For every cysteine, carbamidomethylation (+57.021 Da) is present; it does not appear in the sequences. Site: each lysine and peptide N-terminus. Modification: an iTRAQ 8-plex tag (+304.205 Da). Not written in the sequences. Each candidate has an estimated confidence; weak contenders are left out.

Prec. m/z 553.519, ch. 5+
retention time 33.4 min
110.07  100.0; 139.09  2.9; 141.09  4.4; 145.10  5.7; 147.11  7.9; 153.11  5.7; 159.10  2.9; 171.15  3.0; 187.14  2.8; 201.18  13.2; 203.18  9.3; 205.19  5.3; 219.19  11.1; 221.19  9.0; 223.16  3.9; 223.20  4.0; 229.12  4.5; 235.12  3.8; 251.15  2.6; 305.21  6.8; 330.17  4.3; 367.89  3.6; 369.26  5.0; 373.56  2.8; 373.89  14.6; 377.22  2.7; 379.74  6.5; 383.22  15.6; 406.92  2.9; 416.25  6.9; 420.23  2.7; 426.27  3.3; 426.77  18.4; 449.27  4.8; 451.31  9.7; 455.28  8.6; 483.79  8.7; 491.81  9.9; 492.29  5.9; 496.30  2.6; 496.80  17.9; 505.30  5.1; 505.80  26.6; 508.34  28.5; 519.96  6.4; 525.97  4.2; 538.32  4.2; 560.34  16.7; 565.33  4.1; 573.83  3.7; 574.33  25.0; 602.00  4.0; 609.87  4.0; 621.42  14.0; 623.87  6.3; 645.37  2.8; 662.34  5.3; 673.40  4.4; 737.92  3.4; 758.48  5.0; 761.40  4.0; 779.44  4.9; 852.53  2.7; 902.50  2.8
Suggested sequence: KDGTHVVETLDTTHIGK
P(correct): 0.99
Mods: only the fixed ones | Calculated mass: 2762.5695 Da | Bond coverage: 14 of 16 | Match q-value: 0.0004 | Measured neutral mass: 2762.559 Da | Order taken from the database: L10-D11
Ion assignments: 110.07 = imm H, 223.16 = int(HI-CO), 229.12 = int(VE), 251.15 = int(HI), 305.21 = whole tag, 330.17 = int(VET), 369.26 = b1^2, 379.74 = y4^2, 383.22 = b5^3, 416.25 = b6^3, 426.77 = b2^2, 449.27 = b7^3, 451.31 = y1, 455.28 = b3^2, 492.29 = b8^3, 496.80 = b4-H2O^2, 505.80 = b4^2, 508.34 = y2, 525.97 = b9^3, 565.33 = b5-H2O^2, 574.33 = b5^2, 602.00 = b11^3, 621.42 = y3, 623.87 = b6^2, 645.37 = y9^2, 673.40 = b7^2, 737.92 = b8^2, 758.48 = y4, 779.44 = b9-H2O^2, 852.53 = b2, 902.50 = b11^2

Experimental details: The sample originates from Capra hircus. The sample: strain: Anhui white goat; material: ovary; itraq mix: prepubertal and pubertal ovaries. Proteolysis was carried out with trypsin. MS/MS acquired on Q Exactive HF.